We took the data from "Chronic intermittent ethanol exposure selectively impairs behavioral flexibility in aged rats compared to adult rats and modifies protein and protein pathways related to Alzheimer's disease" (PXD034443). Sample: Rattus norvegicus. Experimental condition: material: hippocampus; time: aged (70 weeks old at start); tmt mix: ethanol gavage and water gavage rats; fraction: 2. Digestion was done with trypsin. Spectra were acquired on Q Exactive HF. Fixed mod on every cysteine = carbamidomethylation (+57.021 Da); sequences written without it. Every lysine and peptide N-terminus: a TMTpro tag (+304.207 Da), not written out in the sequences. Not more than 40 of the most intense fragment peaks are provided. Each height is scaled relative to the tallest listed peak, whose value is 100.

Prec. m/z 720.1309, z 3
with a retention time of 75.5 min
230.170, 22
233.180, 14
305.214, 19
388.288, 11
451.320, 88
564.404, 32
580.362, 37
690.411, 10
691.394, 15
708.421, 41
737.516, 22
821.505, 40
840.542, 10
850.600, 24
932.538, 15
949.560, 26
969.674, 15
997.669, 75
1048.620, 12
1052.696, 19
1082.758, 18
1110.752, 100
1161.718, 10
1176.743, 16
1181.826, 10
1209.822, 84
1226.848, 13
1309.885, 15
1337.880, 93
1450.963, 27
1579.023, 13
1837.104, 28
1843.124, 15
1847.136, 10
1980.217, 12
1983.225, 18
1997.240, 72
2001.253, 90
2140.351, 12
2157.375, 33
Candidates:
1. KLFLVQLQEK - confident
Mods: only the fixed ones
Formula: C83[13C]21H175N17[15N]6O24
Monoisotopic mass: 2157.3707 Da
Mass error: +0.1 ppm
Taxon: Rattus norvegicus
Measured neutral mass: 2157.371 Da
Residues whose order the peaks leave open: none
Ions assigned: 451.320 y1+ | 580.362 y2+ | 708.421 y3+ | 821.505 y4+ | 949.560 y5+ | 1161.718 y7+ | 737.516 b1+ | 850.600 b2+ | 997.669 b3+ | 1110.752 b4+ | 1209.822 b5+ | 1337.880 b6+ | 1450.963 b7+ | 1579.023 b8+ | 690.411 y3-H2O+ | 691.394 y3-NH3+ | 932.538 y5-NH3+ | 969.674 a3+ | 1082.758 a4+ | 1181.826 a5+ | 1309.885 a6+ | 305.214 cleaved tag